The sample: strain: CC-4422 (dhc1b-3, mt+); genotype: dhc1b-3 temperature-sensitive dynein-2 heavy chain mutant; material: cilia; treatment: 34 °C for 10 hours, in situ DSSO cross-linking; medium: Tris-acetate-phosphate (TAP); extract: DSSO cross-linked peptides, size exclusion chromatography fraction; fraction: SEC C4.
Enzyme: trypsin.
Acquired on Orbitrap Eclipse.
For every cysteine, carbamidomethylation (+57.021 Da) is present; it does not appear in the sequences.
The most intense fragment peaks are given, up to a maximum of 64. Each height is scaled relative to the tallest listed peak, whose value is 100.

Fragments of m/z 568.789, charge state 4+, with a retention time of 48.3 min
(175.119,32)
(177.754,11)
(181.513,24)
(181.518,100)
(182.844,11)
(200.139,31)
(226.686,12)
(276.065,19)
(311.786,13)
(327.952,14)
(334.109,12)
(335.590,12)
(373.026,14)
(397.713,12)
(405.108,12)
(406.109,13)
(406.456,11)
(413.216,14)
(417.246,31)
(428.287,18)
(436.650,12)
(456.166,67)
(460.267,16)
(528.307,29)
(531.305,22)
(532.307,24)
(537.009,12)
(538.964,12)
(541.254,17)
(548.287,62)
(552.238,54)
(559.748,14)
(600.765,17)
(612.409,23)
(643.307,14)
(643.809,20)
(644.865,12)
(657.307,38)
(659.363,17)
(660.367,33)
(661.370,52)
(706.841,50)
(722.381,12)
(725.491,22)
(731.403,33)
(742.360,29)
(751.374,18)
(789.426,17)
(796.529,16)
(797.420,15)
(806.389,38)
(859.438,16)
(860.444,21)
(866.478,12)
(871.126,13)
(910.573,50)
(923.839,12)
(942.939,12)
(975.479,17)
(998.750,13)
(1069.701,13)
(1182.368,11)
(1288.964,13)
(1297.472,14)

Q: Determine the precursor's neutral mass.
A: The value is 2271.127 Da, the product of (m/z − 1.00728) and 4.

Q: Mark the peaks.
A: 175.119 is y1 +R | 417.246 is y3 +LE | 548.287 is y4 +M | 661.370 is y5 +L | 789.426 is y6 +Q | 552.238 is b10^2 | 600.765 is b11^2 +P | 657.307 is b12^2 +L | 706.841 is b13^2 +V | 742.360 is b14^2 +A | 806.389 is b15^2 +Q

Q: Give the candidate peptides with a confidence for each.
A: NTGHMVPHDNPLVAQLMLER
Est. probability: 0.99

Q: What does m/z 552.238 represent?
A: The signal at m/z 552.238 corresponds to b10^2, namely the first 10 residues (NTGHMVPHDN), charge 2+.

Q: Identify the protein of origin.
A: Carboxypeptidase (CHLRE_02g116500v5, A0A2K3E3E4), residues 455 to 474.

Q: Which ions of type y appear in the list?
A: y1, y3, y4, y5 and y6.